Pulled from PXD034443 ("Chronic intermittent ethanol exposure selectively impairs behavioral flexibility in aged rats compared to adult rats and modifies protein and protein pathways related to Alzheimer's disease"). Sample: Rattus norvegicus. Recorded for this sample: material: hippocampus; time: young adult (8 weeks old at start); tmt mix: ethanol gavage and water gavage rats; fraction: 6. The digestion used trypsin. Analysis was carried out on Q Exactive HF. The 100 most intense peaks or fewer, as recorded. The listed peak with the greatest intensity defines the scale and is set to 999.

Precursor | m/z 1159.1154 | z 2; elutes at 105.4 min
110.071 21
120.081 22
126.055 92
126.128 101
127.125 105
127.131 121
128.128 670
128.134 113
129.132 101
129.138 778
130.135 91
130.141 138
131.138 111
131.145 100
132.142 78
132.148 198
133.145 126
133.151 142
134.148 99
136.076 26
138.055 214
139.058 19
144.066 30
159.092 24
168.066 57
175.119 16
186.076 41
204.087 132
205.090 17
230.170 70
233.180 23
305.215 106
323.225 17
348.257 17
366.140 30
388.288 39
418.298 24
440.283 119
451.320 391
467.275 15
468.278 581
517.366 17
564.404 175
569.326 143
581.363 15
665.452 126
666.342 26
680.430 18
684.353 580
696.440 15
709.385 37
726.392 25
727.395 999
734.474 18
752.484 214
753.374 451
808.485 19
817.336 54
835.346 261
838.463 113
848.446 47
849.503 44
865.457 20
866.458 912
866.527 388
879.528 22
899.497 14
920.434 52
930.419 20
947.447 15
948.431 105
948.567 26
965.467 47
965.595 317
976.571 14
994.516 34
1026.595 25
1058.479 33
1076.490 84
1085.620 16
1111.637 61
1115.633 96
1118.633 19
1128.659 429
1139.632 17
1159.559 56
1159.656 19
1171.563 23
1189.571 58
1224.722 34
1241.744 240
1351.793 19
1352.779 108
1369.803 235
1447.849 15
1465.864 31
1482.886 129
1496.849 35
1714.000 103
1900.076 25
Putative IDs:
* (tmtpro)-YTDC(triox)LQLYVNSTLK(tmtpro) (prob. 0.90)
Chemical formula: C90[13C]14H167N19[15N]4O33S; Theoretical neutral mass: 2316.2168 Da; Mass error: -0.3 ppm; Matched intensity: 67%; Cleavages seen: 13 of 13; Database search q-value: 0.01; Precursor neutral mass: 2316.216 Da
What each peak is: 451.320 is y1; 564.404 is y2; 665.452 is y3; 752.484 is y4; 866.527 is y5; 965.595 is y6; 1128.659 is y7; 1241.744 is y8; 1369.803 is y9; 1482.886 is y10; 468.278 is b1; 569.326 is b2; 684.353 is b3; 835.346 is b4; 948.431 is b5; 1076.490 is b6; 1189.571 is b7; 734.474 is y4-H2O; 849.503 is y5-NH3; 948.567 is y6-NH3; 1111.637 is y7-NH3; 1224.722 is y8-NH3; 1351.793 is y9-H2O; 1352.779 is y9-NH3; 1465.864 is y10-NH3; 666.342 is b3-H2O; 817.336 is b4-H2O; 930.419 is b5-H2O; 1058.479 is b6-H2O; 1171.563 is b7-H2O; 440.283 is a1; 920.434 is a5; 136.076 is Imm-Y; 305.215 is cleaved tag; 126.128 is tag reporter; 127.125 is tag reporter; 127.131 is tag reporter; 128.128 is tag reporter; 128.134 is tag reporter; 129.132 is tag reporter; 129.138 is tag reporter; 130.135 is tag reporter; 130.141 is tag reporter; 131.138 is tag reporter; 131.145 is tag reporter; 132.142 is tag reporter; 132.148 is tag reporter; 133.145 is tag reporter; 133.151 is tag reporter; 134.148 is tag reporter